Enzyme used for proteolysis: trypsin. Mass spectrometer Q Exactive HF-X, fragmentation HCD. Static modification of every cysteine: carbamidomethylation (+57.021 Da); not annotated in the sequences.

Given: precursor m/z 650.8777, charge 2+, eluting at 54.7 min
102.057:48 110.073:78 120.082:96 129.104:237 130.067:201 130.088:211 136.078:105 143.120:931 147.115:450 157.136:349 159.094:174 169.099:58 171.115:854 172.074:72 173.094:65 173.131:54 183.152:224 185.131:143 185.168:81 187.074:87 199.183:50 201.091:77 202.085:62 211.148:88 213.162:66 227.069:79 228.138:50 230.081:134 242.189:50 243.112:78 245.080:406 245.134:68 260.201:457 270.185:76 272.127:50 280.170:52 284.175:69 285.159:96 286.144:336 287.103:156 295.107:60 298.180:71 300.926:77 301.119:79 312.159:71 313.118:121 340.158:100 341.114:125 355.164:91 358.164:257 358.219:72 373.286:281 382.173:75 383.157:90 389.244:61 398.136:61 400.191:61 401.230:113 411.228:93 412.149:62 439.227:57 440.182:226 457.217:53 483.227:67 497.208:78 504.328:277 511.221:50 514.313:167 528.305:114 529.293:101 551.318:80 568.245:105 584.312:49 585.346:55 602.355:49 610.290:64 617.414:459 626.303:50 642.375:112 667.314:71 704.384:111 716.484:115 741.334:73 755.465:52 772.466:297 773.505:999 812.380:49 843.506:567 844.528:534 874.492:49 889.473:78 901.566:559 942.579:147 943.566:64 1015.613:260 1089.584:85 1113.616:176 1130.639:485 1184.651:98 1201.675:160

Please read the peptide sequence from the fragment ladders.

The neutral mass calculated from the precursor m/z 650.8777 and charge 2+ is 1299.741 Da.

y series, read from the C-terminus, starting from water plus a proton (19.018):
y1 147.115: +128.097 = K
y2 260.201: +113.086 = L/I
y3 373.286: +113.085 = L/I
y4 504.328: +131.042 = M
y5 617.414: +113.086 = L/I
y6 716.484: +99.070 = V
y7 773.505: +57.021 = G
y? 901.566: +128.061 = a gap consistent with Q, or A + G
y? 1015.613: +114.047 = N
y? 1130.639: +115.026 = D
y? 1201.675: +71.036 = A
Last y -> MH+ (whole peptide): 99.07 = V

b series (read from the N-terminus; start 1.007, a proton):
b2 171.115: +170.108 = a gap consistent with A + V, or G + L/I
b3 286.144: +115.029 = D
b4 400.191: +114.047 = N

These singly charged ions give only part of the sequence: VADN<gap 128.061>GVLMLLK. L = Leu or Ile.

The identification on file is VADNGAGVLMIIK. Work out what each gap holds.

128.061: GA, 128.059 by calculation
Whole peptide: calculated 1299.722 Da, measured 1299.741.

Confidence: 99%
Assignments: 147.12 is y1; 260.20 is y2; 373.29 is y3; 504.33 is y4; 617.41 is y5; 716.48 is y6; 773.51 is y7; 901.57 is y9; 1015.61 is y10; 1130.64 is y11; 1201.68 is y12; 171.12 is b2; 286.14 is b3; 400.19 is b4; 129.10 is y1-H2O; 130.09 is y1-NH3; 242.19 is y2-H2O; 1113.62 is y11-NH3; 1184.65 is y12-NH3; 383.16 is b4-NH3; 440.18 is b5-NH3; 511.22 is b6-NH3; 568.25 is b7-NH3; 667.31 is b8-NH3; 143.12 is a2; 172.07 is internal-NG; 185.17 is internal-VL-CO; 187.07 is internal-AD; 202.09 is internal-DN-CO; 213.16 is internal-VL; 228.14 is internal-AGV; 230.08 is internal-DN; 243.11 is internal-NGA; 245.13 is internal-LM; 270.19 is internal-GVL; 285.16 is internal-GAGV; 287.10 is internal-DNG; 301.12 is internal-ADN; 358.22 is internal-LMI; 401.23 is internal-GVLM